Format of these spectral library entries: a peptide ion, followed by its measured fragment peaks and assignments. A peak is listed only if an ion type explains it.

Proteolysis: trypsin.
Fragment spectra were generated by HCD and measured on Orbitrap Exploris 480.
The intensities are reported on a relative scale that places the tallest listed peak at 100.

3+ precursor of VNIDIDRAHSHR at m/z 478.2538
110.072 (12.08%) "Imm-H"
175.120 (26.90%) "y1"
186.126 (6.67%) "a2"
197.093 (9.11%) "b2-NH3"
214.120 (33.89%) "b2"
382.209 (22.97%) "y6²⁺"
399.210 (3.49%) "y3"
439.724 (11.95%) "y7²⁺"
472.577 (6.14%) "precursor-NH3³⁺"
487.753 (6.87%) "y8-NH3²⁺"
496.265 (53.47%) "y8²⁺"
536.267 (6.22%) "y4"
553.779 (82.08%) "y9²⁺"
601.813 (5.79%) "y10-NH3²⁺"
607.307 (5.43%) "y5"
610.322 (94.38%) "y10²⁺"
658.332 (4.73%) "y11-H2O²⁺"
658.830 (47.46%) "y11-NH3²⁺"
667.343 (100.00%) "y11²⁺"
Est. probability: 99%

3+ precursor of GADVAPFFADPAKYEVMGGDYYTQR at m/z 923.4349
120.082 (22.84%) "Imm-F"
129.067 (18.44%) "b2"
136.077 (21.49%) "Imm-Y"
175.121 (15.35%) "y1"
244.095 (44.04%) "b3"
245.129 (13.83%) "PF internal"
315.169 (29.92%) "a4"
343.162 (31.82%) "b4"
386.205 (26.85%) "a5"
414.202 (22.15%) "b5"
578.264 (41.39%) "PFFAD internal"
730.355 (41.75%) "y5"
889.422 (13.97%) "y15²⁺"
889.925 (17.31%) "y15²⁺ iso1"
890.432 (32.13%) "y15²⁺ iso2"
902.399 (20.36%) "y7"
917.440 (16.53%) "precursor-H2O³⁺"
953.452 (16.58%) "b19-H2O²⁺"
959.427 (64.52%) "y8"
1055.979 (19.49%) "y18²⁺"
1090.469 (37.33%) "y9"
1178.047 (100.00%) "y20²⁺"
1213.569 (27.65%) "y21²⁺"
1481.649 (17.26%) "y12"
Est. probability: 99%

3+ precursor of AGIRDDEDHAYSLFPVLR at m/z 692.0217
110.072 (82.92%) "Imm-H"
120.081 (15.85%) "Imm-F"
136.076 (15.02%) "Imm-Y"
175.120 (18.38%) "y1"
197.130 (10.11%) "PV internal"
214.157 (4.35%) "a3"
467.300 (7.88%) "y4-NH3"
484.327 (33.92%) "y4"
496.216 (7.10%) "b9-H2O²⁺"
496.717 (7.67%) "b9-H2O²⁺ iso1"
505.223 (100.00%) "b9²⁺"
531.738 (5.36%) "b10-H2O²⁺"
532.230 (5.01%) "b10-NH3²⁺"
540.742 (62.41%) "b10²⁺"
592.839 (5.49%) "y10-H2O²⁺"
622.271 (16.38%) "b11²⁺"
622.771 (21.39%) "b11²⁺ iso1"
628.304 (12.55%) "b6"
631.396 (34.25%) "y5"
656.784 (18.76%) "b12-H2O²⁺"
665.791 (17.13%) "b12²⁺"
666.288 (25.12%) "b12²⁺ iso1"
744.487 (22.32%) "y6"
757.358 (10.74%) "b7"
795.861 (4.61%) "b14²⁺"
831.513 (56.08%) "y7"
872.379 (71.27%) "b8"
994.577 (59.43%) "y8"
995.581 (63.87%) "y8 iso1"
1065.624 (27.38%) "y9"
1066.620 (34.72%) "y9 iso1"
Est. probability: 99%

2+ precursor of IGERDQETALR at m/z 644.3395
158.092 (13.03%) "y1-NH3"
171.113 (9.15%) "b2"
175.120 (85.54%) "y1"
271.177 (15.99%) "y2-NH3"
359.243 (7.93%) "y3"
456.255 (10.22%) "b4"
460.292 (38.62%) "y4"
465.223 (13.36%) "b8²⁺"
494.764 (44.33%) "y8²⁺"
571.287 (42.38%) "b5"
589.323 (10.78%) "y5"
635.333 (54.77%) "precursor-H2O²⁺"
635.828 (100.00%) "precursor-NH3²⁺"
717.391 (48.83%) "y6"
828.385 (29.59%) "b7"
832.410 (29.16%) "y7"
929.426 (18.05%) "b8"
972.472 (13.10%) "a9"
1000.477 (35.59%) "b9"
1113.557 (55.94%) "b10"
1157.541 (28.73%) "y10-NH3"
Est. probability: 99%

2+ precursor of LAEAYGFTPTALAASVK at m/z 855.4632
102.056 (6.26%) "Imm-E"
120.081 (14.94%) "Imm-F"
129.103 (33.40%) "y1-H2O"
130.087 (9.74%) "y1-NH3"
136.077 (23.41%) "Imm-Y"
147.114 (8.06%) "y1"
157.135 (25.73%) "a2"
171.115 (6.32%) "TP-CO internal"
185.130 (51.37%) "b2"
199.110 (6.04%) "TP internal"
201.089 (22.68%) "AE internal"
258.147 (6.17%) "ASV internal"
272.126 (22.27%) "AEA internal"
314.173 (50.29%) "b3"
333.215 (6.60%) "y3"
357.218 (6.03%) "a4"
385.210 (35.86%) "b4"
404.251 (11.42%) "y4"
435.187 (9.45%) "AEAY internal"
475.288 (15.08%) "y5"
857.517 (72.07%) "y9"
958.569 (48.56%) "y10"
1105.622 (28.54%) "y11"
1162.657 (100.00%) "y12"
1325.725 (35.72%) "y13"
1326.721 (38.84%) "y13 iso1"
1396.757 (13.11%) "y14"
1397.756 (16.27%) "y14 iso1"
Est. probability: 99%

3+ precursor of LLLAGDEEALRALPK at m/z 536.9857
101.108 (2.00%) "Imm-K"
129.103 (10.93%) "y1-H2O"
147.114 (7.71%) "y1"
157.134 (11.99%) "LA-CO internal"
173.057 (1.92%) "GD internal"
185.130 (13.77%) "LA internal"
199.182 (99.90%) "a2"
226.156 (11.43%) "y2-H2O"
227.177 (58.06%) "b2"
242.151 (2.03%) "LAG internal"
244.096 (2.75%) "AGD internal"
244.167 (69.19%) "y2"
298.215 (2.15%) "LLA internal"
302.100 (2.08%) "GDE internal"
340.263 (6.68%) "b3"
357.180 (3.37%) "LAGD internal"
357.250 (2.42%) "y3"
504.796 (2.23%) "y9-H2O²⁺"
513.804 (10.66%) "y9²⁺"
571.316 (5.20%) "y10²⁺"
584.392 (5.14%) "y5"
599.828 (41.58%) "y11²⁺"
626.848 (2.28%) "b12²⁺"
635.346 (76.32%) "y12²⁺"
683.378 (6.09%) "y13-NH3²⁺"
691.890 (100.00%) "y13²⁺"
697.476 (4.88%) "y6"
748.431 (10.97%) "y14²⁺"
768.515 (10.06%) "y7"
897.556 (10.50%) "y8"
1198.648 (17.31%) "y11"
1252.708 (5.30%) "b12"
1269.688 (7.80%) "y12"
Est. probability: 99%